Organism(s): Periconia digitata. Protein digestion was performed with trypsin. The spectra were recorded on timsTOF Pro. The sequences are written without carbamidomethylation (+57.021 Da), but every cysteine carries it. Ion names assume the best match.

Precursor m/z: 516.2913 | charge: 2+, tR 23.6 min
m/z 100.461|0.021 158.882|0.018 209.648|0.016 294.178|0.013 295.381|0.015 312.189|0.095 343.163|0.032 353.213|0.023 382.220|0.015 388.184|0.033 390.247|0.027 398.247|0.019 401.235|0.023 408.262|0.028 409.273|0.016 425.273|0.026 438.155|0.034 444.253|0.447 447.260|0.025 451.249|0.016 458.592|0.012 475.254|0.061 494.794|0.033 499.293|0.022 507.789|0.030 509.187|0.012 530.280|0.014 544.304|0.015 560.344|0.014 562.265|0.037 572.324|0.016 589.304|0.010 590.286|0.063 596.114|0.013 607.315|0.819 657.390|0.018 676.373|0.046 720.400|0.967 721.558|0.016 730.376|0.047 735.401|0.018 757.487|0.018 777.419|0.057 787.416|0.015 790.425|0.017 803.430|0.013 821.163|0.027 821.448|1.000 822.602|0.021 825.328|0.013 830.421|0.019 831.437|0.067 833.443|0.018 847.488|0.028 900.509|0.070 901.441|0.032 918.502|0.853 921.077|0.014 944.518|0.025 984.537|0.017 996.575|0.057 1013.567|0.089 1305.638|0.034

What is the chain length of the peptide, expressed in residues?
9 residues in total.

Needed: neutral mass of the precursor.
1030.568 Da, calculated as (m/z − 1.00728) × 2.

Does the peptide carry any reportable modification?
The answer is no.

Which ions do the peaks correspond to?
mz,ion
294.178,b3-H2O
312.189,b3
425.273,b4
444.253,y4
475.254,internal PTIY
589.304,y5-H2O
590.286,y5-NH3
607.315,y5
720.400,y6
803.430,y7-H2O
821.448,y7
918.502,y8

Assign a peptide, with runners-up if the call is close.
LPTIYPTAR
Probability correct: 99%